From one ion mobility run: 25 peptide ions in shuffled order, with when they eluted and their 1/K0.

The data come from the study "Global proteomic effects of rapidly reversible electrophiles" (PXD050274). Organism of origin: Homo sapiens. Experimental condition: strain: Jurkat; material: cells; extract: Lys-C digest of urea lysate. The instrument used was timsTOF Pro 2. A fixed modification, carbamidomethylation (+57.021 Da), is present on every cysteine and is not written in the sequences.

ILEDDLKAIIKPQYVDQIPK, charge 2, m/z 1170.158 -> 1/K0 1.258, RT 38.9 min
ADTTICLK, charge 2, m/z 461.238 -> 1/K0 0.775, RT 23.7 min
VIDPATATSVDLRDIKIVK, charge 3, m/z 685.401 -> 1/K0 0.915, RT 35.6 min
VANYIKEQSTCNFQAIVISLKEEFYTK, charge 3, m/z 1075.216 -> 1/K0 1.208, RT 45.7 min
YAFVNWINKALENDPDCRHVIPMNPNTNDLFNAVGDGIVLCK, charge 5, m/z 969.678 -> 1/K0 1.151, RT 48.0 min
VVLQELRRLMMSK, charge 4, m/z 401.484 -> 1/K0 0.727, RT 36.5 min
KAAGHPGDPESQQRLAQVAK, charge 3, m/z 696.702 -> 1/K0 0.899, RT 17.4 min
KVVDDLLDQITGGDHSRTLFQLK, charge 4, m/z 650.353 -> 1/K0 0.871, RT 41.7 min
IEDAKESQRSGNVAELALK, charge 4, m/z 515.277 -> 1/K0 0.877, RT 24.4 min
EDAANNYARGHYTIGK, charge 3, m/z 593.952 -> 1/K0 0.819, RT 20.9 min
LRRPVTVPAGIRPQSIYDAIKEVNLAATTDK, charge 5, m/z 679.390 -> 1/K0 0.983, RT 39.7 min
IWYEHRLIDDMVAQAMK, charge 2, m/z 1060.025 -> 1/K0 1.199, RT 39.8 min
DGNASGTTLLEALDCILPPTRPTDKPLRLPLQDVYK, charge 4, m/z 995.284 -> 1/K0 1.019, RT 48.6 min
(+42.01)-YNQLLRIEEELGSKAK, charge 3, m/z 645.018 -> 1/K0 0.883, RT 43.4 min
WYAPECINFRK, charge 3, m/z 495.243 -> 1/K0 0.796, RT 31.3 min
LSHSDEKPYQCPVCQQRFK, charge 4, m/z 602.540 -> 1/K0 0.861, RT 20.0 min
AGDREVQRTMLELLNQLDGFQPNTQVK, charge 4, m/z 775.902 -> 1/K0 0.908, RT 47.4 min
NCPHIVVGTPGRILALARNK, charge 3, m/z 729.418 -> 1/K0 0.976, RT 30.8 min
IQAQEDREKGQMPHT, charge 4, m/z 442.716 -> 1/K0 0.731, RT 16.6 min
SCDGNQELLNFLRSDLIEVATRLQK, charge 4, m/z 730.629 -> 1/K0 0.920, RT 53.2 min
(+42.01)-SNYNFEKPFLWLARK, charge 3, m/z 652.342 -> 1/K0 0.890, RT 42.8 min
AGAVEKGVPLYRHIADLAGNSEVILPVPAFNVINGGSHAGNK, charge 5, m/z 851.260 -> 1/K0 1.067, RT 42.8 min
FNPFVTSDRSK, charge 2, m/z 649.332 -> 1/K0 0.945, RT 27.0 min
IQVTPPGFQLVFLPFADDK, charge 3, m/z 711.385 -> 1/K0 0.842, RT 54.2 min
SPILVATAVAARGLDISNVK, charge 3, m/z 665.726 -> 1/K0 0.964, RT 41.3 min